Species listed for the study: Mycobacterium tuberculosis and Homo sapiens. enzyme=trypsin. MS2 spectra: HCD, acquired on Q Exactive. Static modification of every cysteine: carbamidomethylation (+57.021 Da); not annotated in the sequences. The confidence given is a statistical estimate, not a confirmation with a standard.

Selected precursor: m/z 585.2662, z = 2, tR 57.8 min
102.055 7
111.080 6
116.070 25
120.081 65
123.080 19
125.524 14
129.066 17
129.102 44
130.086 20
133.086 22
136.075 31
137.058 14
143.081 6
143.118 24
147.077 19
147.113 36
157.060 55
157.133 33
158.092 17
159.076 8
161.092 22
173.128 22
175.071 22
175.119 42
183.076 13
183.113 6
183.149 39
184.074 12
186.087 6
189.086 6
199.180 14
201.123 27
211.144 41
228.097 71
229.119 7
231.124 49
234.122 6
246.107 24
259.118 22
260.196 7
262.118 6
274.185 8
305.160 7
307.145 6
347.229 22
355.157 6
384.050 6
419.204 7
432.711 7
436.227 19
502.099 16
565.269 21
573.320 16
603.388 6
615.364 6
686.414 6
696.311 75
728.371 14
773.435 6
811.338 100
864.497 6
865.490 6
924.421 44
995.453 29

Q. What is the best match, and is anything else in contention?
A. SSALDMENFR
Conf.: secure, 99%
Other contenders: none in contention

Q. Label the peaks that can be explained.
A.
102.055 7 immonium E
111.080 6 unknown
116.070 25 unknown
120.081 65 immonium F
123.080 19 unknown
125.524 14 unknown
129.066 17 unknown
129.102 44 unknown
130.086 20 unknown
133.086 22 unknown
136.075 31 unknown
137.058 14 unknown
143.081 6 unknown
143.118 24 unknown
147.077 19 a2
147.113 36 unknown
157.060 55 b2-H2O
157.133 33 unknown
158.092 17 y1-NH3
159.076 8 internal-SA
161.092 22 unknown
173.128 22 unknown
175.071 22 b2
175.119 42 y1
183.076 13 unknown
183.113 6 unknown
183.149 39 unknown
184.074 12 unknown
186.087 6 unknown
189.086 6 unknown
199.180 14 unknown
201.123 27 internal-LD-CO
211.144 41 unknown
228.097 71 b3-H2O
229.119 7 internal-LD
231.124 49 unknown
234.122 6 internal-NF-CO
246.107 24 b3
259.118 22 unknown
260.196 7 unknown
262.118 6 internal-NF
274.185 8 unknown
305.160 7 y2-NH3
307.145 6 unknown
347.229 22 unknown
355.157 6 unknown
384.050 6 unknown
419.204 7 y3-NH3
432.711 7 unknown
436.227 19 y3
502.099 16 unknown
565.269 21 y4
573.320 16 unknown
603.388 6 unknown
615.364 6 unknown
686.414 6 unknown
696.311 75 y5
728.371 14 unknown
773.435 6 unknown
811.338 100 y6
864.497 6 unknown
865.490 6 unknown
924.421 44 y7
995.453 29 y8

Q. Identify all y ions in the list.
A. y1, y3, y4, y5, y6, y7 and y8.

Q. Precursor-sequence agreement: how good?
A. A theoretical m/z of 585.2664 puts the error at -0.4 ppm.

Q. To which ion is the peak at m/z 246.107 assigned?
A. Identity of m/z 246.107: b3 - the first 3 residues (SSA), charge 1+.